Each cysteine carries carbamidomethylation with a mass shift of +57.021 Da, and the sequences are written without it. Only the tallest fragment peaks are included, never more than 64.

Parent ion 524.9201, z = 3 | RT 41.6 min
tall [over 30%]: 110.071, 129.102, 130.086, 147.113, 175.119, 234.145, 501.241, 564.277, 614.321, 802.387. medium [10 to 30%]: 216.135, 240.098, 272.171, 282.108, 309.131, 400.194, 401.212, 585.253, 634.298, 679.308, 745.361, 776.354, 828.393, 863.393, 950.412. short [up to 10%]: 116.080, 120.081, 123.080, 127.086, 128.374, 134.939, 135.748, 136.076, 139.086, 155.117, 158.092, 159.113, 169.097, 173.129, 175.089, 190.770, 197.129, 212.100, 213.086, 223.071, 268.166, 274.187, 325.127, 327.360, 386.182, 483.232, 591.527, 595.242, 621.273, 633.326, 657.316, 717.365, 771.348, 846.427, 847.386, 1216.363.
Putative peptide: RQDTLMGHDDAVSK
Est. probability: 99%
Alternatives: nothing close
Calculated monoisotopic mass: 1571.7362 Da | Share of listed intensity explained: 53% | Backbone bonds with an ion: 9 of 13 | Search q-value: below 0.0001 | Neutral mass: 1571.738 Da
What each peak is: 147.113 [y1], 234.145 [y2], 634.298 [y6], 386.182 [y7 2+], 828.393 [y8], 400.194 [b3], 501.241 [b4], 614.321 [b5], 745.361 [b6], 802.387 [b7], 585.253 [b10 2+], 129.102 [y1-H2O], 130.086 [y1-NH3], 216.135 [y2-H2O], 483.232 [b4-H2O], 110.071 [H immonium]

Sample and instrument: Taxonomy: Mus musculus. The protein sample was treated with trypsin for digestion. Fragmentation by HCD; spectra measured on Q Exactive Plus.